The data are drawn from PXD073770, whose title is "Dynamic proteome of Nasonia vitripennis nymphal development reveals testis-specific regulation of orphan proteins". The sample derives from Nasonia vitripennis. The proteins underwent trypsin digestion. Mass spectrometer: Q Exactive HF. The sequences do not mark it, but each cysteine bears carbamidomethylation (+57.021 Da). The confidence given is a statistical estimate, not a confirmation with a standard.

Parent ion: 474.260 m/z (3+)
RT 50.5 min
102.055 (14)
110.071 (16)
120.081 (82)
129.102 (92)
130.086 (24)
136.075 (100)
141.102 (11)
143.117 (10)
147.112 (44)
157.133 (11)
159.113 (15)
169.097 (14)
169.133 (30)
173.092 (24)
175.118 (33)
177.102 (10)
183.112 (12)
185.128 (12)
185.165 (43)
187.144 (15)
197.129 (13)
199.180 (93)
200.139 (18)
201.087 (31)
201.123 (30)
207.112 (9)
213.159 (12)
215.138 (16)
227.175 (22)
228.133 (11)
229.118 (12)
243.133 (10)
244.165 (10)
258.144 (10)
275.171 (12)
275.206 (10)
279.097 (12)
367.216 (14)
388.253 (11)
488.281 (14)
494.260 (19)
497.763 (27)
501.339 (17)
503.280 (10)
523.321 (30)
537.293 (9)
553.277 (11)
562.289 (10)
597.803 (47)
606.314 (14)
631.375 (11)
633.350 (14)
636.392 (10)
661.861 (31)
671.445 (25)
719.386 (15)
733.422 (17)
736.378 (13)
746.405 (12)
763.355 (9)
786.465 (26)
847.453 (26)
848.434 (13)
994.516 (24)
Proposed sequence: LIAEFTDKLNEK
Certainty: secure
Monoisotopic mass: 1419.7609 Da
Matched intensity: 39%
Backbone bonds with an ion: 8 of 11
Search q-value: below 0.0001
Organism: Nasonia vitripennis
Measured neutral mass: 1419.758 Da
Labelled peaks: 147.112 -> y1, 503.280 -> y4, 631.375 -> y5, 746.405 -> y6, 847.453 -> y7, 994.516 -> y8, 497.763 -> y8^2, 562.289 -> y9^2, 597.803 -> y10^2, 227.175 -> b2, 129.102 -> y1-18, 130.086 -> y1-17, 258.144 -> y2-18, 553.277 -> y9-18^2, 199.180 -> a2, 102.055 -> imm(E), 120.081 -> imm(F)